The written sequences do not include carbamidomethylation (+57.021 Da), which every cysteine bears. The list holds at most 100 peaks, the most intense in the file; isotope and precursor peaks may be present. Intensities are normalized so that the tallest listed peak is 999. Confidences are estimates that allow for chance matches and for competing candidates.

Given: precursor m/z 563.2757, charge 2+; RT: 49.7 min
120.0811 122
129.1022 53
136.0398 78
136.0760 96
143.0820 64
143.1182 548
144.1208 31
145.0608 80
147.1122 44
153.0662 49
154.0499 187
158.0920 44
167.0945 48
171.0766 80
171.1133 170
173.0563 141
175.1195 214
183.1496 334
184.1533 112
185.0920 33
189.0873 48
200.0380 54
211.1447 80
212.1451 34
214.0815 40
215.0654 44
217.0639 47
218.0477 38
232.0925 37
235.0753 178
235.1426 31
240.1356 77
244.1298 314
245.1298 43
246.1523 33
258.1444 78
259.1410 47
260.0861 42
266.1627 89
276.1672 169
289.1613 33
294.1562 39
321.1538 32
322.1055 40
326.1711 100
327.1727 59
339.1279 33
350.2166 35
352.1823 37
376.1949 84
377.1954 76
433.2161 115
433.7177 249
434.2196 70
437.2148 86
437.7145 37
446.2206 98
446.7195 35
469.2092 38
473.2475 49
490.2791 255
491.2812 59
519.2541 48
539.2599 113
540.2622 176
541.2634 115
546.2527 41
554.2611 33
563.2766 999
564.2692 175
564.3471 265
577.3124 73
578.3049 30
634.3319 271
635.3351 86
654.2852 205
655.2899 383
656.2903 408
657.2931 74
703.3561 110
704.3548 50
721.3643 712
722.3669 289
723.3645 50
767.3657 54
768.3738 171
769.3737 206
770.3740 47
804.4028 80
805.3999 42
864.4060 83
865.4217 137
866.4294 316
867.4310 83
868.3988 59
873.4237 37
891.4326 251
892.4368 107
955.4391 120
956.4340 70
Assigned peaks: 175.1195: y1, 246.1523: y2, 490.2791: y4, 577.3124: y5, 289.1613: y5^2, 634.3319: y6, 721.3643: y7, 868.3988: y8, 955.4391: y9, 171.1133: b2, 258.1444: b3, 158.0920: y1-NH3, 376.1949: y3-NH3, 473.2475: y4-NH3, 703.3561: y7-H2O, 352.1823: y7-H2O^2, 804.4028: y8-CH4SO, 891.4326: y9-CH4SO, 469.2092: y9-H2O^2, 240.1356: b3-H2O, 143.1182: a2, 554.2611: p-H2O^2, 563.2766: p^2, 214.0815: internal SGS-H2O, 232.0925: internal SGS, 322.1055: internal SM[Oxidation]S, 120.0811: imm. F, 144.1208: a2 13C, 491.2812: y4 13C, 635.3351: y6 13C, 704.3548: y7-H2O 13C, 722.3669: y7 13C, 723.3645: y7 13C2, 805.3999: y8-CH4SO 13C, 892.4368: y9-CH4SO 13C, 956.4340: y9 13C
Top candidate: GISM[Oxidation]SGSPFAR (confidence 90%)
Modifications: oxidation on M4
Formula: C47H76N14O16S
Theoretical neutral mass: 1124.5284 Da
Mass error: +7.5 ppm
Matched intensity: 44%
Backbone bonds with an ion: 8 of 10
Source protein: Carboxylic ester hydrolase (100141431, B0FGV8)
Protein positions: 238-248
Species: Bombyx mori
Order not shown by the fragments: G1-I2, P8-F9

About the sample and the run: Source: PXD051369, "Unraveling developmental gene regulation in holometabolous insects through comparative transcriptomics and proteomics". Species sampled: Bombyx mori. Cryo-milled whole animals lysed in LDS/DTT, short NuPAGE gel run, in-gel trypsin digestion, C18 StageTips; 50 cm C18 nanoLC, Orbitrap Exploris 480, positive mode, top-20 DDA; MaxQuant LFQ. Conditions of this sample: material: whole animal; time: pupa, day 3 post-pupation; stage: pupa. The enzyme used for digestion was trypsin. MS/MS on Orbitrap Exploris 480, fragmentation by HCD.